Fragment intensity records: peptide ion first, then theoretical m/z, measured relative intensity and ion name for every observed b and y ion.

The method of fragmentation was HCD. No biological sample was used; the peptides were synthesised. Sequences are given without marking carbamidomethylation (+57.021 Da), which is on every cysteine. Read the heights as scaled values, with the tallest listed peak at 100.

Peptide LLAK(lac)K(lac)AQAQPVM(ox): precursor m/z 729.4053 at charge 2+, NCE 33
166.053: 60 = y1 | 227.175: 9 = b2
265.122: 23 = y2 | 298.213: 4 = b3
362.174: 100 = y3 | 385.245: 14 = b6(2+)
449.274: 6 = b7(2+) | 484.792: 6 = b8(2+)
490.233: 2 = y4 | 498.329: 11 = b4
548.822: 1 = b9(2+) | 597.348: 1 = b10(2+)
698.445: 13 = b5 | 769.482: 14 = b6
897.540: 13 = b7 | 968.578: 12 = b8
1096.636: 8 = b9

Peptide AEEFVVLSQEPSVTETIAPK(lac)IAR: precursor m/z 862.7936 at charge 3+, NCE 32
175.119: 72 = y1 | 201.087: 24 = b2
246.156: 7 = y2 | 328.708: 9 = y5(2+)
330.130: 37 = b3 | 359.240: 12 = y3
364.227: 22 = y6(2+) | 477.198: 36 = b4
576.266: 33 = b5 | 656.409: 64 = y5
727.446: 100 = y6 | 727.914: 15 = y13(2+)
840.530: 17 = y7 | 875.451: 8 = b8
941.578: 59 = y8 | 1055.591: 4 = y19(2+)
1070.620: 13 = y9 | 1114.570: 10 = b20(2+)
1132.552: 10 = b10 | 1171.668: 6 = y10
1206.631: 6 = b22(2+) | 1270.737: 6 = y11
1357.769: 6 = y12 | 1454.821: 26 = y13

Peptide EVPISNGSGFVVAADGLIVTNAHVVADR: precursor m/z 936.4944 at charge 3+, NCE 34
175.119: 42 = y1 | 181.095: 2 = y3(2+)
229.118: 23 = b2 | 280.164: 8 = y5(2+)
290.146: 7 = y2 | 326.171: 10 = b3
348.693: 4 = y6(2+) | 361.183: 19 = y3
384.212: 2 = y7(2+) | 441.233: 3 = y8(2+)
460.251: 31 = y4 | 491.757: 7 = y9(2+)
541.291: 15 = y10(2+) | 559.320: 17 = y5
597.833: 6 = y11(2+) | 682.886: 6 = y13(2+)
696.379: 27 = y6 | 740.399: 3 = y14(2+)
767.416: 20 = y7 | 775.918: 2 = y15(2+)
811.436: 7 = y16(2+) | 841.405: 6 = b9
860.971: 6 = y17(2+) | 881.459: 30 = y8
910.505: 2 = y18(2+) | 982.506: 90 = y9
1012.550: 5 = y20(2+) | 1081.575: 100 = y10
1084.577: 3 = y22(2+) | 1185.114: 5 = y24(2+)
1194.659: 62 = y11 | 1257.647: 52 = b13
1259.669: 12 = b26(2+) | 1307.743: 9 = y12
1364.765: 33 = y13 | 1479.791: 22 = y14
1550.828: 26 = y15 | 1621.866: 33 = y16
1720.934: 15 = y17 | 1820.002: 4 = y18

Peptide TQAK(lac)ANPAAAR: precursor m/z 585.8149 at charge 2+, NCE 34
175.119: 12 = y1 | 230.114: 43 = b2
243.145: 1 = y5(2+) | 246.156: 4 = y2
300.167: 1 = y6(2+) | 301.151: 14 = b3
317.193: 4 = y3 | 435.743: 1 = y8(2+)
471.262: 2 = y9(2+) | 485.283: 32 = y5
501.267: 4 = b4 | 535.291: 1 = y10(2+)
572.304: 2 = b5 | 599.326: 28 = y6
670.363: 63 = y7 | 686.347: 1 = b6
870.479: 37 = y8 | 925.474: 1 = b9
941.516: 100 = y9 | 1069.575: 1 = y10

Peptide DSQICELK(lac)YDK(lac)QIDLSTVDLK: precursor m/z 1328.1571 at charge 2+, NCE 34
147.113: 43 = y1 | 260.197: 48 = y2
331.125: 92 = b3 | 375.224: 51 = y3
444.209: 69 = b4 | 662.372: 89 = y6
775.456: 74 = y7 | 890.483: 65 = y8
1003.567: 36 = y9 | 1331.742: 35 = y11
1609.832: 100 = y13

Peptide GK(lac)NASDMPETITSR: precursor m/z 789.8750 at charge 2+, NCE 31
175.119: 14 = y1 | 258.145: 69 = b2
262.151: 8 = y2 | 363.199: 32 = y3
372.188: 38 = b3 | 402.217: 2 = y7(2+)
443.225: 26 = b4 | 467.737: 1 = y8(2+)
476.283: 11 = y4 | 530.257: 3 = b5
577.330: 13 = y5 | 604.285: 1 = y11(2+)
645.284: 4 = b6 | 661.306: 1 = y12(2+)
706.373: 4 = y6 | 761.364: 1 = y13(2+)
776.324: 5 = b7 | 803.426: 100 = y7
873.377: 1 = b8 | 934.466: 36 = y8
1002.420: 1 = b9 | 1049.493: 29 = y9
1103.467: 1 = b10 | 1136.525: 51 = y10
1207.562: 23 = y11 | 1216.551: 1 = b11
1317.599: 1 = b12 | 1321.605: 33 = y12

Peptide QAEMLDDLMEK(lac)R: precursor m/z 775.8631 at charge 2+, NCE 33
175.119: 21 = y1 | 200.103: 23 = b2
329.146: 34 = b3 | 375.235: 31 = y2
460.186: 4 = b4 | 504.278: 17 = y3
573.270: 1 = b5 | 635.318: 28 = y4
748.402: 50 = y5 | 803.324: 1 = b7
863.429: 46 = y6 | 978.456: 100 = y7
1091.540: 67 = y8 | 1222.581: 47 = y9
1351.623: 44 = y10 | 1422.660: 11 = y11